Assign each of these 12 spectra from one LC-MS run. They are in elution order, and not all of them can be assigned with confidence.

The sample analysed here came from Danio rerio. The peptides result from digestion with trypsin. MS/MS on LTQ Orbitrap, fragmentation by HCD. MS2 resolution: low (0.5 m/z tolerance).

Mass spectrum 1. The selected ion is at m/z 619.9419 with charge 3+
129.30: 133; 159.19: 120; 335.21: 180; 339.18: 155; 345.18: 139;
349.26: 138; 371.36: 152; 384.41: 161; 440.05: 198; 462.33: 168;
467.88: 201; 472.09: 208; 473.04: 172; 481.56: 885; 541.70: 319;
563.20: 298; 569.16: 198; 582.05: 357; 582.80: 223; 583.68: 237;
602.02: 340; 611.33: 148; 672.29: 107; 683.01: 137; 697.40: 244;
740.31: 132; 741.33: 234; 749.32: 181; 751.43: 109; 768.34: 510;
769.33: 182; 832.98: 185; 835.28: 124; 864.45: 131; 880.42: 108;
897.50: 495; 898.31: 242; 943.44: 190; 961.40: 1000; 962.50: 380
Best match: [Delta:H(2)C(2)]-QREEQAEPDGTEEADK
Conf.: 90%
Matched intensity: 55%
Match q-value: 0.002
Observed mass: 1856.804 Da
Annotated peaks: 349.26 = b5(2+), 440.05 = b3, 462.33 = y4, 481.56 = y9(2+), 569.16 = b4, 583.68 = b10(2+), 697.40 = b5, 749.32 = y7, 751.43 = b6-NH3, 768.34 = b6, 769.33 = b6 iso1, 864.45 = y8, 880.42 = b7-NH3, 897.50 = b7, 898.31 = b7 iso1, 961.40 = y9, 962.50 = y9 iso1

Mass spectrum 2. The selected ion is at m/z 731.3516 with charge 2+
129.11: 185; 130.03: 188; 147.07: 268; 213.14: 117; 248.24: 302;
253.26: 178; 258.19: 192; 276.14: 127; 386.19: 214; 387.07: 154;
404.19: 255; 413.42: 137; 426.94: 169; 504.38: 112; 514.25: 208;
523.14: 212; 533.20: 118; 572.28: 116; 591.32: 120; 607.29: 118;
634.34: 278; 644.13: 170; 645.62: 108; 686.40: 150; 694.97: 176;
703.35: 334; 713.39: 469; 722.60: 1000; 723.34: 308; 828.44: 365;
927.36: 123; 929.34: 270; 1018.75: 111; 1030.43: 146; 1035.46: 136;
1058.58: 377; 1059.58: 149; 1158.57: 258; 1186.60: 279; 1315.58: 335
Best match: [Acetyl]-IRDQMAATEQEK
Conf.: 55%
Lower-ranked matches: anything else (confidence 45%)
Observed mass: 1460.689 Da
Annotated peaks: 129.11 = y1-H2O, 130.03 = y1-NH3, 147.07 = y1, 258.19 = y2-H2O, 276.14 = y2, 386.19 = y3-H2O, 404.19 = y3, 533.20 = y4, 634.34 = y5, 686.40 = b5, 722.60 = parent-H2O(2+), 723.34 = parent-NH3(2+), 828.44 = b7, 929.34 = b8, 1035.46 = y9, 1058.58 = b9, 1059.58 = b9 iso1, 1158.57 = a10, 1186.60 = b10, 1315.58 = b11

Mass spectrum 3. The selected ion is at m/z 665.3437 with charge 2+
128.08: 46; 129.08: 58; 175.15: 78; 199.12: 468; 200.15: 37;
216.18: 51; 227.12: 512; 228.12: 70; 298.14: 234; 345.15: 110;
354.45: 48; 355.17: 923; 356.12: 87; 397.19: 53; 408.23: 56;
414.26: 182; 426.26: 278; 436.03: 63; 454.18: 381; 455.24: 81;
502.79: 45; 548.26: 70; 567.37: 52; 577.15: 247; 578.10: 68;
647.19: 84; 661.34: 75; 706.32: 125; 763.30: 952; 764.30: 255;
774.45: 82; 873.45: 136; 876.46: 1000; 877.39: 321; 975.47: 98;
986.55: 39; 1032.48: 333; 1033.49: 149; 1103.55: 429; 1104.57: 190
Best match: [Delta:H(2)C(2)]-AEAGVLGEYPAAR
Conf.: 85%
Lower-ranked matches: anything else (confidence 15%)
Matched intensity: 89%
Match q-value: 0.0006
Observed mass: 1328.673 Da
Annotated peaks: 175.15 = y1, 199.12 = a2, 227.12 = b2, 298.14 = b3, 345.15 = y6-H2O(2+) or y6-NH3(2+), 355.17 = b4, 356.12 = b4 iso1, 397.19 = y4-NH3, 414.26 = y4, 426.26 = a5, 454.18 = b5, 455.24 = b5 iso1, 567.37 = b6, 577.15 = y5, 578.10 = y5 iso1, 706.32 = y6, 763.30 = y7, 764.30 = y7 iso1, 876.46 = y8, 877.39 = y8 iso1, 975.47 = y9, 1032.48 = y10, 1033.49 = y10 iso1, 1103.55 = y11, 1104.57 = y11 iso1

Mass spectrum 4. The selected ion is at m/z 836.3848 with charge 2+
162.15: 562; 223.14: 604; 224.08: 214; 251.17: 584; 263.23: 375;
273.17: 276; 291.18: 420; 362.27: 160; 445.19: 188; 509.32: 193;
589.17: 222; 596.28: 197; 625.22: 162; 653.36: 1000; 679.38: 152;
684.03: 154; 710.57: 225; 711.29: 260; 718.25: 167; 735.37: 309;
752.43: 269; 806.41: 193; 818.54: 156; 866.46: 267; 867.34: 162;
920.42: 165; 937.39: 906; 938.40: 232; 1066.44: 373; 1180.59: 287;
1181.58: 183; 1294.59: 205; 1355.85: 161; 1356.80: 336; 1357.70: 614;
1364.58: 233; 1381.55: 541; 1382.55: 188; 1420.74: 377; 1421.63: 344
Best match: [Acetyl]-FTSNNEANVGSFNTK
Conf.: 40%
Lower-ranked matches: anything else (confidence 60%)
Observed mass: 1670.755 Da
Annotated peaks: 162.15 = a1, 263.23 = a2, 273.17 = b2-H2O, 291.18 = b2, 362.27 = y3, 509.32 = y4, 589.17 = b5-NH3, 596.28 = y5, 653.36 = y6, 718.25 = b6-NH3, 735.37 = b6, 752.43 = y7, 806.41 = b7, 866.46 = y8, 867.34 = y8 iso1, 920.42 = b8, 937.39 = y9, 938.40 = y9 iso1, 1066.44 = y10, 1180.59 = y11, 1181.58 = y11 iso1, 1294.59 = y12, 1364.58 = y13-NH3, 1381.55 = y13, 1382.55 = y13 iso1

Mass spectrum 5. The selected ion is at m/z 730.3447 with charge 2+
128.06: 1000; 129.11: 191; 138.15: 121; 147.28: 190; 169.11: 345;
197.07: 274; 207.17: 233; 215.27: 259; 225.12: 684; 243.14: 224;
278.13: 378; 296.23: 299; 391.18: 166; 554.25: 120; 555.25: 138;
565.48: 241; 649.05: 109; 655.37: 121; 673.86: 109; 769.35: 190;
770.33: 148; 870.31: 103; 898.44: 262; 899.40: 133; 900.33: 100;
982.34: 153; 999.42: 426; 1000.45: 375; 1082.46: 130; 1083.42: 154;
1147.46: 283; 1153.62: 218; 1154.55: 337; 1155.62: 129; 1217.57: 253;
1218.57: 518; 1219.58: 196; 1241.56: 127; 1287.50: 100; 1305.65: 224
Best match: [Acetyl]-LSAM[Oxidation]TENTYLMK
Conf.: 65%
Lower-ranked matches: anything else (confidence 35%)
Observed mass: 1458.675 Da
Annotated peaks: 128.06 = a1, 147.28 = y1, 215.27 = a2, 225.12 = b2-H2O, 243.14 = b2, 278.13 = y2, 296.23 = b3-H2O, 391.18 = y3, 554.25 = y4, 655.37 = y5, 769.35 = y6, 898.44 = y7, 899.40 = y7 iso1, 999.42 = y8, 1154.55 = a10, 1217.57 = y10, 1287.50 = y11-NH3

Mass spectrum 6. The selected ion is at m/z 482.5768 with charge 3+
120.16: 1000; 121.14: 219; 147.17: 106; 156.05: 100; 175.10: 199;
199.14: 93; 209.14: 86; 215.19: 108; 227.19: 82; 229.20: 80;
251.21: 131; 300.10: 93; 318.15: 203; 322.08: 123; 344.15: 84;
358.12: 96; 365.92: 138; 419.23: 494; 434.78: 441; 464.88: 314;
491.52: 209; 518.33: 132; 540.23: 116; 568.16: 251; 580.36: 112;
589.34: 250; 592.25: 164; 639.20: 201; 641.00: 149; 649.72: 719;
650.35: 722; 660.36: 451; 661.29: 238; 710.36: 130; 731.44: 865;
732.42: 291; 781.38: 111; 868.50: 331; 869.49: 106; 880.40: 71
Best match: FN[Deamidated]SDLHAAAVPFR
Conf.: 99%
Matched intensity: 67%
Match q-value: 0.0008
Observed mass: 1444.709 Da
Annotated peaks: 120.16 = immonium F, 175.10 = y1, 322.08 = y2 or a3, 358.12 = b6(2+), 419.23 = y3, 434.78 = y8(2+), 464.88 = b9(2+), 491.52 = y9(2+), 518.33 = y4, 589.34 = y5, 592.25 = y11(2+), 641.00 = y12-H2O(2+), 649.72 = y12(2+), 660.36 = y6, 661.29 = y6 iso1, 731.44 = y7, 732.42 = y7 iso1, 868.50 = y8, 869.49 = y8 iso1

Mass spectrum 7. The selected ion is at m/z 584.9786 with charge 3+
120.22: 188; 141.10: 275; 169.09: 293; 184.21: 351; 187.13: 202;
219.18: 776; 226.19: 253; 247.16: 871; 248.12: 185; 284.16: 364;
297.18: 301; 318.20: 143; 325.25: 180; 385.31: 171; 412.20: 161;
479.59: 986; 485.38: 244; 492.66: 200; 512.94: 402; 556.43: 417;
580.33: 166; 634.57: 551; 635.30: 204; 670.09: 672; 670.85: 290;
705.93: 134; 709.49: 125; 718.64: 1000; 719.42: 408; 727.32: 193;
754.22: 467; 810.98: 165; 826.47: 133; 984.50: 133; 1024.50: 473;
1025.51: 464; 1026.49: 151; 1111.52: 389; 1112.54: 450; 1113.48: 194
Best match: VFAPAGVSPTVMNLH[Carbamidomethyl]R
Conf.: 45%
Lower-ranked matches: VFAPAGVSPTVM[Carbamidomethyl]NLHR (confidence 30%); anything else (confidence 25%)
Observed mass: 1751.914 Da
Annotated peaks for the leading candidate: 120.22 = immonium F, 219.18 = a2, 247.16 = b2, 318.20 = b3, 479.59 = y13(3+), 512.94 = y8(2+), 556.43 = y9(2+), 634.57 = y11(2+), 670.09 = y12(2+), 709.49 = y13-H2O(2+) or y5-H2O, 718.64 = y13(2+), 727.32 = y5, 754.22 = y14(2+), 826.47 = y6 or b9, 1024.50 = y8, 1111.52 = y9

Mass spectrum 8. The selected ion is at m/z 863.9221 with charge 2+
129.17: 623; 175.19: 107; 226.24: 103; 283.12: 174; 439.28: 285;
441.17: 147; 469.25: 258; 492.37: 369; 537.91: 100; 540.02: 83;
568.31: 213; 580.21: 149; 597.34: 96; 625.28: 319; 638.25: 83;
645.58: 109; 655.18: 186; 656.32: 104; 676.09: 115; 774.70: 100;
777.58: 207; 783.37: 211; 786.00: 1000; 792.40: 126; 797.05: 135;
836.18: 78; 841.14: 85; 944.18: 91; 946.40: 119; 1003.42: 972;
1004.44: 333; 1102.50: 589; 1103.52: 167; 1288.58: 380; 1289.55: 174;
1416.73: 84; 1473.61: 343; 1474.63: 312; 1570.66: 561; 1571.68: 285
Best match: [Carbamidomethyl]-VPGGAWVGYQYPGYR
Conf.: 90%
Matched intensity: 80%
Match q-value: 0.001
Observed mass: 1725.830 Da
Annotated peaks: 129.17 = a1, 175.19 = y1, 226.24 = a2, 283.12 = a3, 439.28 = b5, 492.37 = y4, 597.34 = a6, 625.28 = b6, 638.25 = y5-NH3, 655.18 = y5, 656.32 = y5 iso1, 783.37 = y6, 786.00 = y14(2+), 946.40 = y7, 1003.42 = y8, 1004.44 = y8 iso1, 1102.50 = y9, 1103.52 = y9 iso1, 1288.58 = y10, 1289.55 = y10 iso1, 1416.73 = y12, 1473.61 = y13, 1474.63 = y13 iso1, 1570.66 = y14, 1571.68 = y14 iso1

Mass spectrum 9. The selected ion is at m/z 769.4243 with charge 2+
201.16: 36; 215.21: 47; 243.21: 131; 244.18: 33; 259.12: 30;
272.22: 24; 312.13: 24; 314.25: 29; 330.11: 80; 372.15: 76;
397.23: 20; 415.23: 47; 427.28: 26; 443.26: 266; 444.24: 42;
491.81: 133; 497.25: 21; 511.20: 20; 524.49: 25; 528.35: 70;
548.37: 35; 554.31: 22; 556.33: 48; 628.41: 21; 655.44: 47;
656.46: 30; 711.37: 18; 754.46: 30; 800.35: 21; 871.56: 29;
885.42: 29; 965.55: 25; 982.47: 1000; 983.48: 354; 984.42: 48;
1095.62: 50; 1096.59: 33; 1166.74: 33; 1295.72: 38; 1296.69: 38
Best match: IEEAIPMVTGPKPR
Conf.: 99%
Matched intensity: 84%
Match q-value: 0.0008
Observed mass: 1536.834 Da
Termini: one end was not made by the enzyme
Annotated peaks: 215.21 = a2, 243.21 = b2, 272.22 = y2, 372.15 = b3, 415.23 = a4, 443.26 = b4, 444.24 = b4 iso1, 491.81 = y9(2+), 497.25 = y4, 528.35 = a5, 548.37 = y10(2+), 554.31 = y5, 556.33 = b5, 655.44 = y6, 754.46 = y7, 885.42 = y8, 965.55 = y9-NH3, 982.47 = y9, 983.48 = y9 iso1, 1095.62 = y10, 1096.59 = y10 iso1, 1166.74 = y11, 1295.72 = y12, 1296.69 = y12 iso1

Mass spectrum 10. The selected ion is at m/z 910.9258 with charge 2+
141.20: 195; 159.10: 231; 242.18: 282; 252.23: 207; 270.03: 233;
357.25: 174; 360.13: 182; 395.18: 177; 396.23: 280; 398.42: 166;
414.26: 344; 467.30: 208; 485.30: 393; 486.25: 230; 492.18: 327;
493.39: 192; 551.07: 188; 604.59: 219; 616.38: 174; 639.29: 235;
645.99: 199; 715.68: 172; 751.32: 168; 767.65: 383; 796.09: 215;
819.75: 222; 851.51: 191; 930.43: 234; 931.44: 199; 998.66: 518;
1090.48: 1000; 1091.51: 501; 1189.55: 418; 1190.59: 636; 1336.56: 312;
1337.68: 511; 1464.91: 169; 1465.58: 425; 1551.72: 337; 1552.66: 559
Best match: [Acetyl]-VQSGAFVC[Carbamidomethyl]YQFPGYR
Conf.: 90%
Matched intensity: 55%
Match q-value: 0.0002
Observed mass: 1819.837 Da
Annotated peaks: 242.18 = a2, 252.23 = b2-H2O, 270.03 = b2, 357.25 = b3, 395.18 = y3, 396.23 = b4-H2O, 414.26 = b4, 467.30 = b5-H2O, 485.30 = b5, 492.18 = y4, 639.29 = y5, 767.65 = y6 or y13-H2O(2+), 930.43 = y7, 1090.48 = y8, 1091.51 = y8 iso1, 1189.55 = y9, 1336.56 = y10, 1464.91 = y12, 1465.58 = b13-H2O, 1551.72 = y13

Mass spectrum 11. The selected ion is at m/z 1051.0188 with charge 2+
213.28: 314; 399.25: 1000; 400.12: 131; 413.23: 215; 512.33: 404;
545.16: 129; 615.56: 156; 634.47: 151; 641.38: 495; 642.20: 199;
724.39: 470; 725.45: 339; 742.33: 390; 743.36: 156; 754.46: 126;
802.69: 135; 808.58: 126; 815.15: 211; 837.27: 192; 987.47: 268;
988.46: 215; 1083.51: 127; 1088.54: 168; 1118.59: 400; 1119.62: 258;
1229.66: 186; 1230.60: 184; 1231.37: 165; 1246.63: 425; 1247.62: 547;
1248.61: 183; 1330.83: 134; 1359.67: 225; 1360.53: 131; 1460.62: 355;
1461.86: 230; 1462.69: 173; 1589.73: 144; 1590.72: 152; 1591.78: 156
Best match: [Delta:H(2)C(2)]-VSADLETIQMTASLAMHEK
Conf.: 90%
Matched intensity: 64%
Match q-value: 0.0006
Observed mass: 2100.023 Da
Annotated peaks: 213.28 = b2, 399.25 = b4, 400.12 = b4 iso1, 413.23 = y3, 512.33 = b5, 641.38 = b6, 642.20 = b6 iso1, 724.39 = b7-H2O, 742.33 = b7, 743.36 = b7 iso1, 987.47 = y9, 988.46 = y9 iso1, 1118.59 = y10, 1119.62 = y10 iso1, 1229.66 = y11-NH3, 1246.63 = y11, 1359.67 = y12, 1360.53 = y12 iso1, 1460.62 = y13, 1589.73 = y14, 1590.72 = y14 iso1

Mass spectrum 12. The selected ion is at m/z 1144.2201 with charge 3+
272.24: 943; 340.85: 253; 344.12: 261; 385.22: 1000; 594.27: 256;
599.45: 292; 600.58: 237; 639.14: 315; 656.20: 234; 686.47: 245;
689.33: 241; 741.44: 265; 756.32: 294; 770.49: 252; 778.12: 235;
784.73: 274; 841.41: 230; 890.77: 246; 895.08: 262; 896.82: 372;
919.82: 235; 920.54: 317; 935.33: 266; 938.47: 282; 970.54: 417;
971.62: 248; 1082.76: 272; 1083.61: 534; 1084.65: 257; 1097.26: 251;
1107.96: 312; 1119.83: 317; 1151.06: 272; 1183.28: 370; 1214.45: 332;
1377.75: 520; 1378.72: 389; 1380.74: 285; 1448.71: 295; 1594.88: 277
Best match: AFHM[Oxidation]DYYHTPLMIGAAGSAYMINDAATILPR via the M+3 peak
Conf.: 50%
Lower-ranked matches: AFHMDYYHTPLM[Oxidation]IGAAGSAYMINDAATILPR via the M+3 peak (confidence 35%); anything else (confidence 15%)
Observed mass: 3429.638 Da (M+3 peak)
Annotated peaks for the leading candidate: 272.24 = y2, 385.22 = y3, 599.45 = y5, 689.33 = y12(2+), 741.44 = y7, 896.82 = y18(2+) or b24(3+), 970.54 = y9, 971.62 = y9 iso1, 1083.61 = y10, 1084.65 = y10 iso1, 1107.96 = b20(2+), 1119.83 = y30(3+), 1377.75 = y12, 1378.72 = y12 iso1, 1448.71 = y13